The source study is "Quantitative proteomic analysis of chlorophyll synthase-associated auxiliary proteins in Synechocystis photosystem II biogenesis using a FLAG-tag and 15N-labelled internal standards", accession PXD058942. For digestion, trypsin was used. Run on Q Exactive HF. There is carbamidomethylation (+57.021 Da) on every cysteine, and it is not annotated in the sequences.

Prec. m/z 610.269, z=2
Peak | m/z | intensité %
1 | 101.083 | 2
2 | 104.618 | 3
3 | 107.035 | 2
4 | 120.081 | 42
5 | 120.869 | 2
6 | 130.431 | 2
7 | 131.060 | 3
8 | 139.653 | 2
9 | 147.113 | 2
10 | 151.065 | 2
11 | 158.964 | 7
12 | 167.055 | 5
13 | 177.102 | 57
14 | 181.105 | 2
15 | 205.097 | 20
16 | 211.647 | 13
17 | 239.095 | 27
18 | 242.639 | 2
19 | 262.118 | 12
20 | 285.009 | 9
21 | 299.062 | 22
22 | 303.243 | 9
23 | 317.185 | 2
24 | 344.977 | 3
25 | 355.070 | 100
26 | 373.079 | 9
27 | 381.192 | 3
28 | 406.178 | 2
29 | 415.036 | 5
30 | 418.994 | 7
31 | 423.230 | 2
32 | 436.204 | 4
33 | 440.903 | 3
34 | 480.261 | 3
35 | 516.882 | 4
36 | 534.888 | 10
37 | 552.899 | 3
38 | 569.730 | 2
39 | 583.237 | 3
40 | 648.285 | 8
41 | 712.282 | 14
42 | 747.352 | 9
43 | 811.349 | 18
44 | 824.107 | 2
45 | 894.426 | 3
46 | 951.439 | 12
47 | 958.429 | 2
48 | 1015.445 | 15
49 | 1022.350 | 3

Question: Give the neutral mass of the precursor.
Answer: The value is 1218.523 Da, the product of (m/z − 1.00728) and 2.

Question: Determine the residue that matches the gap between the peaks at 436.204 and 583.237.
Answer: A gap of 147.033 fits methionine (M) with oxidation, residue mass 147.035.

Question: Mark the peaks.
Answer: {"y1 +K": 147.113, "y4 +SSD": 436.204, "y5 +M[Oxidation]": 583.237, "y6 +E": 712.282, "y7 +V": 811.349, "y7 2+": 406.178, "y9 +GF": 1015.445, "b2 +GF": 205.097, "b3 +G": 262.118, "y6-CH4SO": 648.285, "y7-CH4SO": 747.352, "y8-CH4SO": 894.426, "y9-CH4SO": 951.439, "a2": 177.102, "imm(F)": 120.081}

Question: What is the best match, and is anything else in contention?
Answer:
1. GFGFVEM[Oxidation]SSDK, near certain